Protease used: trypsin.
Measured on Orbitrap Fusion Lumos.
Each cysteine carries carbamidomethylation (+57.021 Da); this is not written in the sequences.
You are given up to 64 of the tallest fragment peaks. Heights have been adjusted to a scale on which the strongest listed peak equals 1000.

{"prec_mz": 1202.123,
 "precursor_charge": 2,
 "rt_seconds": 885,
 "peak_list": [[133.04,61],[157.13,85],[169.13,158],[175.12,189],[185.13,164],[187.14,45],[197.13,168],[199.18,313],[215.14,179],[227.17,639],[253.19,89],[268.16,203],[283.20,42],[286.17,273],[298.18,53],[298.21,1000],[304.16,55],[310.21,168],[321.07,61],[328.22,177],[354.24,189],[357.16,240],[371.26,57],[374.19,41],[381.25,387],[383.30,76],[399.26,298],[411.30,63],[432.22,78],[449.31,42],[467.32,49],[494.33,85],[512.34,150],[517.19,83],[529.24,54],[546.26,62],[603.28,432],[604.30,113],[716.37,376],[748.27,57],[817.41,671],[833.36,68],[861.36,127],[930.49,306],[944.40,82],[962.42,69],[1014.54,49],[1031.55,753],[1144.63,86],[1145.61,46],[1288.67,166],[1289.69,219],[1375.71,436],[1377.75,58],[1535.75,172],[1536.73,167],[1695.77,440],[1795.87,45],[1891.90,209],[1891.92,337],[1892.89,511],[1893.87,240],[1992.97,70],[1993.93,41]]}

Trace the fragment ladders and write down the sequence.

The uncharged mass of the precursor at m/z 1202.123 (2+) is 2402.231 Da.

Beginning at water plus a proton (19.018), read the y ions from the C-terminus:
y1 175.12: +156.10 = R
y2 304.16: +129.04 = E
y3 432.22: +128.06 = Q
y4 546.26: +114.04 = N
y5 603.28: +57.02 = G
y6 716.37: +113.09 = L/I
y7 817.41: +101.04 = T
y8 930.49: +113.08 = L/I
y9 1031.55: +101.06 = T
y10 1144.63: +113.08 = L/I
y? 1375.71: +231.08 = a gap that may be A + C(+57.02) (this step gives no order)
y? 1535.75: +160.04 = C(+57.02)
y? 1695.77: +160.02 = C(+57.02)
y? 1891.90: +196.13 = a gap that may be P + V (this step gives no order)
Taking the last y ion from MH+ leaves 511.34 = unidentified residues

b ions, from the N-terminus, starting at a proton (1.007):
b2 227.17: +226.16 = possibly L/I + L/I
b3 298.21: +71.04 = A
b4 411.30: +113.09 = L/I
b5 512.34: +101.04 = T

Combined: [226.16 Da]ALT[196.13 Da]CC[231.08 Da]LTLTLGNQER. These steps give only the mass of each gap. I and L are not distinguished.

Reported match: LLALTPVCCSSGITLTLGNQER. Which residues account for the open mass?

The gap of 226.16 is LL, calculated 226.168.
The gap of 196.13 is PV, calculated 196.121.
The gap of 231.08 is SSG, calculated 231.086.
Peptide mass: 2402.230 Da (calculated).

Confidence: 99%
Marked peaks:
- b3, 298.21
- y9, 1031.55
- y7, 817.41
- b2, 227.17
- y15, 1695.77
- y13, 1375.71
- y5, 603.28
- y6, 716.37
- a2, 199.18
- y8, 930.49
- int LALT, 399.26
- int ALT, 286.17
- int PVC, 357.16
- y17, 1891.90
- int ALT-H2O, 268.16
- y1, 175.12
- int LT, 215.14
- int ITL, 328.22
- y14, 1535.75
- int PV, 197.13
- int ITL-H2O, 310.21
- int LA, 185.13
- int PV-CO, 169.13
- b5, 512.34
- y10, 1144.63
- int LA-CO, 157.13
- b5-H2O, 494.33
- int PVCC, 517.19
- y3, 432.22
- a4, 383.30
- b4, 411.30
- y4, 546.26
- int CC, 321.07
- Imm-C(cam), 133.04
- y2, 304.16
- y4-NH3, 529.24
- int LT-CO, 187.14